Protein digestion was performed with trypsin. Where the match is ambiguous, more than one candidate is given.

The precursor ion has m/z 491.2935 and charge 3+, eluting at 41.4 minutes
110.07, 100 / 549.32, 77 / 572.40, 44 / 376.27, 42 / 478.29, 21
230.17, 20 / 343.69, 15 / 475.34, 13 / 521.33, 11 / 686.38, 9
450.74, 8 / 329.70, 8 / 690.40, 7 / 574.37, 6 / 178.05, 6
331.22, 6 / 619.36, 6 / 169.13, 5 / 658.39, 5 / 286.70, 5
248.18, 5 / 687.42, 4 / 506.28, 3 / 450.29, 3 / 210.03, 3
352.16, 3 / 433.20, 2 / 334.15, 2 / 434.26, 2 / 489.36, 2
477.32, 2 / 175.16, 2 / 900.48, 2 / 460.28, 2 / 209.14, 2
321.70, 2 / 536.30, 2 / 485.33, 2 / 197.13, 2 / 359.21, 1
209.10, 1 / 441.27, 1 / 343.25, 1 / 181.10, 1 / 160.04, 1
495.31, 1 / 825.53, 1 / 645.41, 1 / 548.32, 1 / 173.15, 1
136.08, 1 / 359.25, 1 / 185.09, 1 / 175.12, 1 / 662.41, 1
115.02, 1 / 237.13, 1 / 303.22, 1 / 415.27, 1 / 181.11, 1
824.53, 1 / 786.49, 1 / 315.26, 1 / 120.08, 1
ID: [TMT6plex]-TFAHVDPVK[TMT6plex]
Certainty: 99%
Calculated monoisotopic mass: 1470.8600 Da; Precursor error: -0.9 ppm; Share of listed intensity explained: 83%; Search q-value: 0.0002; Measured neutral mass: 1470.859 Da; Residues whose order the peaks leave open: none
What each peak is: {"immonium H": 110.07, "immonium F": 120.08, "int. PV-CO": 169.13, "int. AH-CO": 181.11, "int. PV": 197.13, "int. AH": 209.10, "int. HV-CO": 209.14, "tag ion": 230.17, "int. HV": 237.13, "y(3)^2+": 286.70, "a(1)": 303.22, "b(1)": 331.22, "b(4)^2+": 343.69, "int. HVD": 352.16, "y(1)-NH3": 359.25, "y(1)": 376.27, "a(2)": 450.29, "b(6)^2+": 450.74, "b(2)-H2O": 460.28, "y(2)": 475.34, "b(2)": 478.29, "a(3)": 521.33, "b(3)": 549.32, "y(3)": 572.40, "a(4)": 658.39, "b(4)": 686.38, "y(4)": 687.42, "y(5)": 786.49, "b(6)": 900.48}